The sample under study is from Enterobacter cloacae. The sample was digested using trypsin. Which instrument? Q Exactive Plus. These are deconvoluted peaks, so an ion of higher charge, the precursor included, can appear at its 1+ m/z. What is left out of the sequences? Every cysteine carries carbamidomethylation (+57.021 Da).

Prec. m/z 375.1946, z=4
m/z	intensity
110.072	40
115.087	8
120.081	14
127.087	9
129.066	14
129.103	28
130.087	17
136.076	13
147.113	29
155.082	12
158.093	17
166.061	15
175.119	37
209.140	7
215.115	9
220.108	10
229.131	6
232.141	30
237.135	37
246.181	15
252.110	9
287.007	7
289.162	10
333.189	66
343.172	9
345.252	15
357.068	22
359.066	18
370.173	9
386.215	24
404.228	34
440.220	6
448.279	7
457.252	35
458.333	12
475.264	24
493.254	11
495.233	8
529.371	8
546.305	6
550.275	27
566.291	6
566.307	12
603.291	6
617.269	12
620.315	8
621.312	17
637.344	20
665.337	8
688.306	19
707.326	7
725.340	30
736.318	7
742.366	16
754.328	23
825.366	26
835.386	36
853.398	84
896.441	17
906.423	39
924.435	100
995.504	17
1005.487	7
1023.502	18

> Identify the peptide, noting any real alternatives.
VHTSYHQAVAATGR
Chance of being right: 0.99

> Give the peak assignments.
  110.072 imm H
  136.076 imm Y
  158.093 y1-NH3
  175.119 y1
  209.140 a2
  215.115 y2-NH3
  229.131 y5-H2O²⁺
  232.141 y2
  237.135 b2
  333.189 y3
  386.215 y4-H2O
  404.228 y4
  457.252 y5-H2O
  475.264 y5
  707.326 b6-H2O
  725.340 b6
  835.386 b7-H2O
  853.398 b7
  896.441 a8
  906.423 b8-H2O
  924.435 b8
  995.504 a9
  1005.487 b9-H2O
  1023.502 b9

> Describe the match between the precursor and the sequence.
Compared with the calculated m/z (375.1944), the error amounts to +0.6 ppm.

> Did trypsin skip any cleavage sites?
Count: 0.

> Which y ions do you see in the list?
y1, y2, y3, y4 and y5.